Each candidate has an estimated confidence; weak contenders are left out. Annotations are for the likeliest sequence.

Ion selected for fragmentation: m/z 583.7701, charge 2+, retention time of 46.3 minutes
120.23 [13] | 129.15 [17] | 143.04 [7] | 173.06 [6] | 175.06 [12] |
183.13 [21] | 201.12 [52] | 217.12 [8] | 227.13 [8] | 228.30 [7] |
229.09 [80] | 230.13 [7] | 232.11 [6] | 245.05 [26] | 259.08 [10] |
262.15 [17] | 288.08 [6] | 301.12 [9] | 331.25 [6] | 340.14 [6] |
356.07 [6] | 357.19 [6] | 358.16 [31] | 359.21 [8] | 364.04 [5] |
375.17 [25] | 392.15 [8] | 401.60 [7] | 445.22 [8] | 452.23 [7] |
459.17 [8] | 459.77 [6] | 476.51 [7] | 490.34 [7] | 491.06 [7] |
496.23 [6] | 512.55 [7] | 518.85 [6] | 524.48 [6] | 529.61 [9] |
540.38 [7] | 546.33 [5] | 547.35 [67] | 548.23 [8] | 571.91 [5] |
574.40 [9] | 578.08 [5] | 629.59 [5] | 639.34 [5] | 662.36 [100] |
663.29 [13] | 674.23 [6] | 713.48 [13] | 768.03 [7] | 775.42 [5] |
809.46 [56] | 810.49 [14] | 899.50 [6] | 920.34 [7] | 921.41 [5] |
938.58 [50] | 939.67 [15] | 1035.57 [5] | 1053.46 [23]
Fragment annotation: y1+ 175.06, y2+ 262.15, y3+ 375.17, y4+ 490.34, y5+ 547.35, y6+ 662.36, y7+ 809.46, y8+ 938.58, y9+ 1053.46, b2+ 229.09, b3+ 358.16, y2-NH3+ 245.05, y3-H2O+ 357.19, y8-H2O+ 920.34, y9-H2O+ 1035.57, b3-H2O+ 340.14, a2+ 201.12, F immonium 120.23, b3+ isotope 359.21, y5+ isotope 548.23, y6+ isotope 663.29, y7+ isotope 810.49, y8+ isotope 939.67
Top candidate: LDEFDGDISR (almost certain, 99%)
Mods: none | Bond coverage: 9 of 9

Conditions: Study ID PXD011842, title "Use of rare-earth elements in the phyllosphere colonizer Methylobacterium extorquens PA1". The material is from Methylorubrum extorquens PA1. Experimental condition: strain: PA1; material: bacterial cells; setting: in planta (Arabidopsis thaliana phyllosphere). Enzymatic digestion was performed using trypsin. The fragmentation method was HCD, and the measurements were made on Orbitrap Fusion. MS2 resolution: low (0.5 m/z tolerance).